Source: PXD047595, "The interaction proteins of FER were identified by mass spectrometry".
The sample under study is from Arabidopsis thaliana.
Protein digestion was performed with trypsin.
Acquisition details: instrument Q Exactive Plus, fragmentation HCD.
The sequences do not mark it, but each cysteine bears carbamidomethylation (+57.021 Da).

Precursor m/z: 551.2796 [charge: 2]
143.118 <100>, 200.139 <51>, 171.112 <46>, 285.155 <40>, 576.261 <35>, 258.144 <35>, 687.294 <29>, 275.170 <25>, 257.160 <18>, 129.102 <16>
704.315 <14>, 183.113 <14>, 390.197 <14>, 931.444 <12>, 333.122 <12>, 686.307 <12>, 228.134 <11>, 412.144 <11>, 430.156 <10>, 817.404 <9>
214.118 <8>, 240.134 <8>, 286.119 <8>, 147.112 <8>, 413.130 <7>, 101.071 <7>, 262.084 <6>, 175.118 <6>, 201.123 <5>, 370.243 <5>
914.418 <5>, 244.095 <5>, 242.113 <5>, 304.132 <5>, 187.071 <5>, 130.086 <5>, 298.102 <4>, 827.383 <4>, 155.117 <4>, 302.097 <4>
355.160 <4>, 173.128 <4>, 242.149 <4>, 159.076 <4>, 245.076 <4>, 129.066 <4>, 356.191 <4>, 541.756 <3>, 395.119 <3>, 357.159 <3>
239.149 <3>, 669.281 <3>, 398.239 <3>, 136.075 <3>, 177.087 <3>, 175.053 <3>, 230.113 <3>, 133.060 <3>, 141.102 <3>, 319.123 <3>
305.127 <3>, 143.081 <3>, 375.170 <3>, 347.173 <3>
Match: AVNIQGEDQK, 99%
Elemental formula: C45H76N14O18; Precursor mass error: -1.4 ppm; Share of listed intensity explained: 77%; Bond coverage: 7 of 9; Specificity: one end was not made by the enzyme; Stretches of unproven order: A1-V2, G6-E7
Marked peaks:
143.118 <100> = a2, 200.139 <51> = internal-NI-CO, 171.112 <46> = b2, 285.155 <40> = b3, 576.261 <35> = y5, 258.144 <35> = y2-NH3, 687.294 <29> = y6-NH3, 275.170 <25> = y2, 257.160 <18> = a3, 129.102 <16> = y1-H2O
704.315 <14> = y6, 183.113 <14> = unassigned, 390.197 <14> = y3, 931.444 <12> = y8, 333.122 <12> = unassigned, 686.307 <12> = y6-H2O, 228.134 <11> = internal-NI, 412.144 <11> = unassigned, 430.156 <10> = internal-QGED, 817.404 <9> = y7
214.118 <8> = internal-VN, 240.134 <8> = unassigned, 286.119 <8> = unassigned, 147.112 <8> = y1, 413.130 <7> = unassigned, 101.071 <7> = imm(Q), 262.084 <6> = unassigned, 175.118 <6> = unassigned, 201.123 <5> = unassigned, 370.243 <5> = a4
914.418 <5> = y8-NH3, 244.095 <5> = unassigned, 242.113 <5> = unassigned, 304.132 <5> = unassigned, 187.071 <5> = internal-GE, 130.086 <5> = y1-NH3, 298.102 <4> = unassigned, 827.383 <4> = b8, 155.117 <4> = unassigned, 302.097 <4> = internal-GED
355.160 <4> = unassigned, 173.128 <4> = unassigned, 242.149 <4> = internal-IQ, 159.076 <4> = internal-GE-CO, 245.076 <4> = internal-ED, 129.066 <4> = unassigned, 356.191 <4> = internal-NIQ, 541.756 <3> = unassigned, 395.119 <3> = unassigned, 357.159 <3> = unassigned
239.149 <3> = unassigned, 669.281 <3> = unassigned, 398.239 <3> = b4, 136.075 <3> = unassigned, 177.087 <3> = unassigned, 175.053 <3> = unassigned, 230.113 <3> = unassigned, 133.060 <3> = unassigned, 141.102 <3> = unassigned, 319.123 <3> = unassigned
305.127 <3> = unassigned, 143.081 <3> = unassigned, 375.170 <3> = unassigned, 347.173 <3> = unassigned